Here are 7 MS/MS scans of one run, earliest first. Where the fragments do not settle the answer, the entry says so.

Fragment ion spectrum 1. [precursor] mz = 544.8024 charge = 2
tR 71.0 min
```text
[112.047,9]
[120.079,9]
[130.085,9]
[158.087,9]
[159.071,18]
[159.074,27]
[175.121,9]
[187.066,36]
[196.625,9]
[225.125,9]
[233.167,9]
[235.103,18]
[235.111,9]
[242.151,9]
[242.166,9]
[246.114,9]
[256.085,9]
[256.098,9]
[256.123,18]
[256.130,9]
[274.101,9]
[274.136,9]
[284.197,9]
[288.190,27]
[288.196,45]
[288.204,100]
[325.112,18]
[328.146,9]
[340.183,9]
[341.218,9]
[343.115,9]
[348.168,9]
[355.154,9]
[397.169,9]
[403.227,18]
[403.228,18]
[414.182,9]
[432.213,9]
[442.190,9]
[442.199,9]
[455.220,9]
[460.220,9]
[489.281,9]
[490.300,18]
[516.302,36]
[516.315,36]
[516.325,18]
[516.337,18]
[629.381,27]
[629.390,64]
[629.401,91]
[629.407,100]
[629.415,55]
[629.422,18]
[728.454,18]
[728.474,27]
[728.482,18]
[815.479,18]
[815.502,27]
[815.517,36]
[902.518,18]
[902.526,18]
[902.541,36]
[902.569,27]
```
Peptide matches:
1. DASSVLIDIR (99%)
Chemical formula: C46H81N13O17; Calculated mass: 1087.5873 Da; Peptide ends: one end was not made by the enzyme
Peak identities:
```text
[112.047,9] "?"
[120.079,9] "?"
[130.085,9] "?"
[158.087,9] "?"
[159.071,18] "?"
[159.074,27] "a2+"
[175.121,9] "y1+"
[187.066,36] "?"
[196.625,9] "?"
[225.125,9] "?"
[233.167,9] "?"
[235.103,18] "?"
[235.111,9] "?"
[242.151,9] "?"
[242.166,9] "?"
[246.114,9] "?"
[256.085,9] "?"
[256.098,9] "?"
[256.123,18] "?"
[256.130,9] "?"
[274.101,9] "b3+"
[274.136,9] "?"
[284.197,9] "?"
[288.190,27] "?"
[288.196,45] "?"
[288.204,100] "y2+"
[325.112,18] "?"
[328.146,9] "?"
[340.183,9] "?"
[341.218,9] "?"
[343.115,9] "?"
[348.168,9] "?"
[355.154,9] "?"
[397.169,9] "?"
[403.227,18] "?"
[403.228,18] "y3+"
[414.182,9] "?"
[432.213,9] "?"
[442.190,9] "b5-H2O+"
[442.199,9] "?"
[455.220,9] "?"
[460.220,9] "?"
[489.281,9] "?"
[490.300,18] "?"
[516.302,36] "?"
[516.315,36] "y4+"
[516.325,18] "?"
[516.337,18] "?"
[629.381,27] "?"
[629.390,64] "?"
[629.401,91] "y5+"
[629.407,100] "?"
[629.415,55] "?"
[629.422,18] "?"
[728.454,18] "?"
[728.474,27] "y6+"
[728.482,18] "?"
[815.479,18] "?"
[815.502,27] "y7+"
[815.517,36] "?"
[902.518,18] "?"
[902.526,18] "y8+"
[902.541,36] "?"
[902.569,27] "?"
```

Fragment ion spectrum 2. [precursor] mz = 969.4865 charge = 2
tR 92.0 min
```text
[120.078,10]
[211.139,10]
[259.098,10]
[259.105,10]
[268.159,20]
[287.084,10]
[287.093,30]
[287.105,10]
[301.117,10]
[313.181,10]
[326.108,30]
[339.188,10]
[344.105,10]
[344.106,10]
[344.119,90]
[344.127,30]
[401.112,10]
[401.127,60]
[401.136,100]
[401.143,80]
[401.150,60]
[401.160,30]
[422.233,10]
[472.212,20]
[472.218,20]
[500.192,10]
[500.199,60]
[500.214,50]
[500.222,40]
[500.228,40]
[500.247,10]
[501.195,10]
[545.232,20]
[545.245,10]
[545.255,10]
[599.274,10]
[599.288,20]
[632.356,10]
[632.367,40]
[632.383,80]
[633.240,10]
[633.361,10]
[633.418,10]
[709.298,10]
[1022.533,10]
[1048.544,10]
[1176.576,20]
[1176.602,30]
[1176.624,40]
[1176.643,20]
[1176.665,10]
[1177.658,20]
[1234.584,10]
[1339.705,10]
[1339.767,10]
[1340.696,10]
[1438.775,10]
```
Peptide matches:
1. [Carbamyl]-GDAGGVVYPGGAFDPLGFAK (40%)
Peak identities:
```text
[120.078,10] "?"
[211.139,10] "?"
[259.098,10] "?"
[259.105,10] "a3+"
[268.159,20] "?"
[287.084,10] "?"
[287.093,30] "b3+"
[287.105,10] "?"
[301.117,10] "?"
[313.181,10] "?"
[326.108,30] "b4-H2O+"
[339.188,10] "?"
[344.105,10] "?"
[344.106,10] "?"
[344.119,90] "b4+"
[344.127,30] "?"
[401.112,10] "?"
[401.127,60] "?"
[401.136,100] "?"
[401.143,80] "b5+"
[401.150,60] "?"
[401.160,30] "?"
[422.233,10] "y4+"
[472.212,20] "a6+"
[472.218,20] "?"
[500.192,10] "?"
[500.199,60] "?"
[500.214,50] "b6+"
[500.222,40] "?"
[500.228,40] "?"
[500.247,10] "?"
[501.195,10] "?"
[545.232,20] "int. PGGAFD"
[545.245,10] "?"
[545.255,10] "?"
[599.274,10] "b7+"
[599.288,20] "?"
[632.356,10] "?"
[632.367,40] "?"
[632.383,80] "y6+"
[633.240,10] "?"
[633.361,10] "?"
[633.418,10] "?"
[709.298,10] "?"
[1022.533,10] "y10+"
[1048.544,10] "?"
[1176.576,20] "?"
[1176.602,30] "y12+"
[1176.624,40] "?"
[1176.643,20] "?"
[1176.665,10] "?"
[1177.658,20] "?"
[1234.584,10] "?"
[1339.705,10] "?"
[1339.767,10] "?"
[1340.696,10] "?"
[1438.775,10] "?"
```

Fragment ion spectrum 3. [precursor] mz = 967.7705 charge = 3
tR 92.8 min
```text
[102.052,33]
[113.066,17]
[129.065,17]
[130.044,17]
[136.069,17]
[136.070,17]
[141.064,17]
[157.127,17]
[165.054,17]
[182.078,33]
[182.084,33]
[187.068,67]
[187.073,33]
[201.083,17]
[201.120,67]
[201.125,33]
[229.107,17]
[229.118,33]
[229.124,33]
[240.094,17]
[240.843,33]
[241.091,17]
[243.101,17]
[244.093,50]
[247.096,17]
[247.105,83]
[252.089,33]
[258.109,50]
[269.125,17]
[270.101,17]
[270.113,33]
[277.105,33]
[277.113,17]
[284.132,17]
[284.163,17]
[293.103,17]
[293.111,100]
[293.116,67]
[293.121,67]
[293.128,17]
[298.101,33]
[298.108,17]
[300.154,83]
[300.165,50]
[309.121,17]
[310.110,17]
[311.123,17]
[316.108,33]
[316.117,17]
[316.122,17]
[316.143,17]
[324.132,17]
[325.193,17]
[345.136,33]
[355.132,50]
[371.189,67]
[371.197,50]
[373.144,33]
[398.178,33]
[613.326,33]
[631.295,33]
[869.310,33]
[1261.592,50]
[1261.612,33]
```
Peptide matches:
1. DLAALEKDFEEVGAESAEGAGEGEGEEY (90%)
Chemical formula: C122H181N29O53; Calculated mass: 2900.2360 Da; Peptide ends: one end was not made by the enzyme
Peak identities:
```text
[102.052,33] "?"
[113.066,17] "?"
[129.065,17] "?"
[130.044,17] "?"
[136.069,17] "?"
[136.070,17] "?"
[141.064,17] "?"
[157.127,17] "?"
[165.054,17] "?"
[182.078,33] "?"
[182.084,33] "y1+"
[187.068,67] "?"
[187.073,33] "?"
[201.083,17] "?"
[201.120,67] "?"
[201.125,33] "a2+"
[229.107,17] "?"
[229.118,33] "b2+"
[229.124,33] "?"
[240.094,17] "?"
[240.843,33] "?"
[241.091,17] "?"
[243.101,17] "?"
[244.093,50] "int. GEG"
[247.096,17] "?"
[247.105,83] "?"
[252.089,33] "?"
[258.109,50] "int. GAE"
[269.125,17] "?"
[270.101,17] "?"
[270.113,33] "?"
[277.105,33] "?"
[277.113,17] "?"
[284.132,17] "?"
[284.163,17] "?"
[293.103,17] "?"
[293.111,100] "y2-H2O+"
[293.116,67] "?"
[293.121,67] "?"
[293.128,17] "?"
[298.101,33] "?"
[298.108,17] "?"
[300.154,83] "b3+"
[300.165,50] "?"
[309.121,17] "?"
[310.110,17] "?"
[311.123,17] "y2+"
[316.108,33] "?"
[316.117,17] "?"
[316.122,17] "?"
[316.143,17] "?"
[324.132,17] "?"
[325.193,17] "?"
[345.136,33] "?"
[355.132,50] "?"
[371.189,67] "b4+"
[371.197,50] "?"
[373.144,33] "?"
[398.178,33] "?"
[613.326,33] "b6+"
[631.295,33] "b11++"
[869.310,33] "y8+"
[1261.592,50] "b11+"
[1261.612,33] "?"
```

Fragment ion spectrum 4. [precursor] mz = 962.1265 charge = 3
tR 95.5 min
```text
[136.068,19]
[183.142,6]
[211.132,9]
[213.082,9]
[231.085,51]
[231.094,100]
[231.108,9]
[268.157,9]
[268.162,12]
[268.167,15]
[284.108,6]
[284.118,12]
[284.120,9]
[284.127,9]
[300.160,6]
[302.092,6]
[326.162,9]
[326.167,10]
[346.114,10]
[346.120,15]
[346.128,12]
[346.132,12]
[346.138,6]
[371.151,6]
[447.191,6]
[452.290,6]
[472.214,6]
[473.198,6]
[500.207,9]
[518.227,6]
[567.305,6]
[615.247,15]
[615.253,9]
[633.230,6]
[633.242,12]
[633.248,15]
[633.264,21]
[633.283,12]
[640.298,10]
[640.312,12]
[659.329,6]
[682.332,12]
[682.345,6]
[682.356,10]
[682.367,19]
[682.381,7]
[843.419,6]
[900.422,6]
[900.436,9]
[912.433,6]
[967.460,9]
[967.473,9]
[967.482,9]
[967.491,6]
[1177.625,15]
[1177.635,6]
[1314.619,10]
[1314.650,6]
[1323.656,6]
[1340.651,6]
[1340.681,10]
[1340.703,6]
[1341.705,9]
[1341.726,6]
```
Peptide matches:
1. VNGGPAGEGLDPLYPGESFDPLGLADDPD (60%)
Peak identities:
```text
[136.068,19] "?"
[183.142,6] "?"
[211.132,9] "?"
[213.082,9] "?"
[231.085,51] "?"
[231.094,100] "y2+"
[231.108,9] "?"
[268.157,9] "?"
[268.162,12] "?"
[268.167,15] "?"
[284.108,6] "?"
[284.118,12] "?"
[284.120,9] "?"
[284.127,9] "?"
[300.160,6] "?"
[302.092,6] "?"
[326.162,9] "?"
[326.167,10] "?"
[346.114,10] "?"
[346.120,15] "?"
[346.128,12] "y3+"
[346.132,12] "?"
[346.138,6] "?"
[371.151,6] "?"
[447.191,6] "?"
[452.290,6] "?"
[472.214,6] "?"
[473.198,6] "?"
[500.207,9] "?"
[518.227,6] "?"
[567.305,6] "?"
[615.247,15] "?"
[615.253,9] "?"
[633.230,6] "?"
[633.242,12] "?"
[633.248,15] "?"
[633.264,21] "?"
[633.283,12] "?"
[640.298,10] "?"
[640.312,12] "?"
[659.329,6] "?"
[682.332,12] "?"
[682.345,6] "?"
[682.356,10] "?"
[682.367,19] "?"
[682.381,7] "?"
[843.419,6] "?"
[900.422,6] "?"
[900.436,9] "?"
[912.433,6] "y9+"
[967.460,9] "b11+"
[967.473,9] "?"
[967.482,9] "?"
[967.491,6] "?"
[1177.625,15] "?"
[1177.635,6] "?"
[1314.619,10] "?"
[1314.650,6] "?"
[1323.656,6] "?"
[1340.651,6] "b14+"
[1340.681,10] "?"
[1340.703,6] "?"
[1341.705,9] "?"
[1341.726,6] "?"
```

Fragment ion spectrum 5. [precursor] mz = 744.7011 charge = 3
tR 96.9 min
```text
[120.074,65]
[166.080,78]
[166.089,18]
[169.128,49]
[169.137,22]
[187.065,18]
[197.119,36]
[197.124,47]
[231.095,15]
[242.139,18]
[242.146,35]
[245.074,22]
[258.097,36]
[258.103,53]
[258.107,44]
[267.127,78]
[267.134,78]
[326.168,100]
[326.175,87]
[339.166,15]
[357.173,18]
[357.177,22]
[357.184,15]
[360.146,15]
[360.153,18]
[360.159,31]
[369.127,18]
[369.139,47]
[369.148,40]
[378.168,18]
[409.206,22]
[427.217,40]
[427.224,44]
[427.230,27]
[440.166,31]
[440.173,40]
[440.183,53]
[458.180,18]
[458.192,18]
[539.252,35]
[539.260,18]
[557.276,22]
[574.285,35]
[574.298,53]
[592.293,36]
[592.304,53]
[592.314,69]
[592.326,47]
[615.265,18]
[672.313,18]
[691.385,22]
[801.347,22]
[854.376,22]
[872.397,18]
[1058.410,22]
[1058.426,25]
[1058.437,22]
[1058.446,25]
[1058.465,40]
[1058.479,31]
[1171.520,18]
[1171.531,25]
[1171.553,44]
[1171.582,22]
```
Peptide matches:
1. EAEGAVDEAADILQEVPVETF (90%)
Chemical formula: C97H150N22O38; Calculated mass: 2231.0481 Da; Peptide ends: one end was not made by the enzyme
Peak identities:
```text
[120.074,65] "?"
[166.080,78] "?"
[166.089,18] "y1+"
[169.128,49] "?"
[169.137,22] "?"
[187.065,18] "?"
[197.119,36] "?"
[197.124,47] "?"
[231.095,15] "?"
[242.139,18] "?"
[242.146,35] "?"
[245.074,22] "?"
[258.097,36] "?"
[258.103,53] "?"
[258.107,44] "?"
[267.127,78] "?"
[267.134,78] "y2+"
[326.168,100] "?"
[326.175,87] "?"
[339.166,15] "?"
[357.173,18] "?"
[357.177,22] "?"
[357.184,15] "?"
[360.146,15] "?"
[360.153,18] "?"
[360.159,31] "?"
[369.127,18] "?"
[369.139,47] "b4-H2O+"
[369.148,40] "?"
[378.168,18] "y3-H2O+"
[409.206,22] "?"
[427.217,40] "?"
[427.224,44] "?"
[427.230,27] "?"
[440.166,31] "?"
[440.173,40] "b5-H2O+"
[440.183,53] "?"
[458.180,18] "?"
[458.192,18] "b5+"
[539.252,35] "b6-H2O+"
[539.260,18] "?"
[557.276,22] "?"
[574.285,35] "y5-H2O+"
[574.298,53] "?"
[592.293,36] "y5+"
[592.304,53] "?"
[592.314,69] "?"
[592.326,47] "?"
[615.265,18] "?"
[672.313,18] "?"
[691.385,22] "?"
[801.347,22] "?"
[854.376,22] "?"
[872.397,18] "?"
[1058.410,22] "?"
[1058.426,25] "b11+"
[1058.437,22] "?"
[1058.446,25] "?"
[1058.465,40] "?"
[1058.479,31] "?"
[1171.520,18] "b12+"
[1171.531,25] "?"
[1171.553,44] "?"
[1171.582,22] "?"
```

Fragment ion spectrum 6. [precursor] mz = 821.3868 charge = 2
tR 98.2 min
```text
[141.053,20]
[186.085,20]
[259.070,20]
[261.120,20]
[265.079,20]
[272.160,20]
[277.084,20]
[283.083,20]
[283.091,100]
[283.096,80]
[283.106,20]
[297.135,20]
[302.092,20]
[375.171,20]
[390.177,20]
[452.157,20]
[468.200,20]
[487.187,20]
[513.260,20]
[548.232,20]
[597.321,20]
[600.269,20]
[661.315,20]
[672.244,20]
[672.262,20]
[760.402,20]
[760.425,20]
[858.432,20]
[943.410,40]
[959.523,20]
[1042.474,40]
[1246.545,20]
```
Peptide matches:
1. NAEGDIVSAIM[Oxidation]ELTM[Dioxidation] (85%)
Chemical formula: C66H112N16O28S2; Calculated mass: 1640.7273 Da
Peak identities:
```text
[141.053,20] "?"
[186.085,20] "b2+"
[259.070,20] "?"
[261.120,20] "?"
[265.079,20] "?"
[272.160,20] "int. SAI"
[277.084,20] "?"
[283.083,20] "?"
[283.091,100] "?"
[283.096,80] "y2+"
[283.106,20] "?"
[297.135,20] "?"
[302.092,20] "?"
[375.171,20] "?"
[390.177,20] "?"
[452.157,20] "?"
[468.200,20] "?"
[487.187,20] "b5+"
[513.260,20] "?"
[548.232,20] "?"
[597.321,20] "?"
[600.269,20] "b6+"
[661.315,20] "?"
[672.244,20] "?"
[672.262,20] "y5+"
[760.402,20] "?"
[760.425,20] "?"
[858.432,20] "?"
[943.410,40] "y8+"
[959.523,20] "?"
[1042.474,40] "y9+"
[1246.545,20] "b12+"
```

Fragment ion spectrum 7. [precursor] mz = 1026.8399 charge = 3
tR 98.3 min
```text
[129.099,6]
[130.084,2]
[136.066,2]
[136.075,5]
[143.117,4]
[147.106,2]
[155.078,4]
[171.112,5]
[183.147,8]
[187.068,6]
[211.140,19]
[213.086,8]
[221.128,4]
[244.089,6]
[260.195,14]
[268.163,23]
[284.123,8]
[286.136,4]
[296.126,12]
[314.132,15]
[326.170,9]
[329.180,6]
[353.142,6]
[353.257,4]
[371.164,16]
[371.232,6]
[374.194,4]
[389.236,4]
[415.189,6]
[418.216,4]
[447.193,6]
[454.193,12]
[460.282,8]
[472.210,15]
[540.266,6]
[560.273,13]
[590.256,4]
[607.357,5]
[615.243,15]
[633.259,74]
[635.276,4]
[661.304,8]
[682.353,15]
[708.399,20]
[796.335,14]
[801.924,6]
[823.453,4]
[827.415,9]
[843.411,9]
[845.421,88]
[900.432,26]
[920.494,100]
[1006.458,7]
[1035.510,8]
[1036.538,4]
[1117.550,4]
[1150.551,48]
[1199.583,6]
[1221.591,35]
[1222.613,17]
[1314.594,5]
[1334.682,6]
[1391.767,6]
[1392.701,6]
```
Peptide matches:
1. GEGLDPLYPGESFDPLGLADDPDTFAELK (90%)
Chemical formula: C139H204N30O49; Calculated mass: 3077.4393 Da; Peptide ends: one end was not made by the enzyme
Peak identities:
```text
[129.099,6] "?"
[130.084,2] "?"
[136.066,2] "?"
[136.075,5] "Y immonium"
[143.117,4] "?"
[147.106,2] "?"
[155.078,4] "?"
[171.112,5] "?"
[183.147,8] "?"
[187.068,6] "b2+"
[211.140,19] "?"
[213.086,8] "?"
[221.128,4] "?"
[244.089,6] "b3+"
[260.195,14] "y2+"
[268.163,23] "?"
[284.123,8] "?"
[286.136,4] "?"
[296.126,12] "?"
[314.132,15] "?"
[326.170,9] "?"
[329.180,6] "?"
[353.142,6] "?"
[353.257,4] "?"
[371.164,16] "?"
[371.232,6] "y3-H2O+"
[374.194,4] "?"
[389.236,4] "y3+"
[415.189,6] "int. EGLD"
[418.216,4] "?"
[447.193,6] "int. YPGE"
[454.193,12] "b5-H2O+"
[460.282,8] "y4+"
[472.210,15] "b5+"
[540.266,6] "?"
[560.273,13] "?"
[590.256,4] "?"
[607.357,5] "y5+"
[615.243,15] "?"
[633.259,74] "int. PGESFD"
[635.276,4] "?"
[661.304,8] "?"
[682.353,15] "b7+"
[708.399,20] "y6+"
[796.335,14] "?"
[801.924,6] "?"
[823.453,4] "?"
[827.415,9] "b8-H2O+"
[843.411,9] "?"
[845.421,88] "b8+"
[900.432,26] "?"
[920.494,100] "y8+"
[1006.458,7] "?"
[1035.510,8] "y9+"
[1036.538,4] "?"
[1117.550,4] "y21++"
[1150.551,48] "y10+"
[1199.583,6] "?"
[1221.591,35] "y11+"
[1222.613,17] "?"
[1314.594,5] "?"
[1334.682,6] "y12+"
[1391.767,6] "?"
[1392.701,6] "?"
```

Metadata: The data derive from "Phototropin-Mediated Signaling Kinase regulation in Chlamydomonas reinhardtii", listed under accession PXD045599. Organism(s): Chlamydomonas reinhardtii. Phosphoproteomics of Chlamydomonas reinhardtii wild type and phototropin mutant cells to find kinases in the phototropin signaling pathway. Cells were dark acclimated and then exposed to blue light. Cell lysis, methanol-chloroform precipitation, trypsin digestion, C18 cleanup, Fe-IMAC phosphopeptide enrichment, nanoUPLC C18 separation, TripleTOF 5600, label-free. Proteins were subjected to digestion with trypsin. Mass spectrometer used: TripleTOF 5600.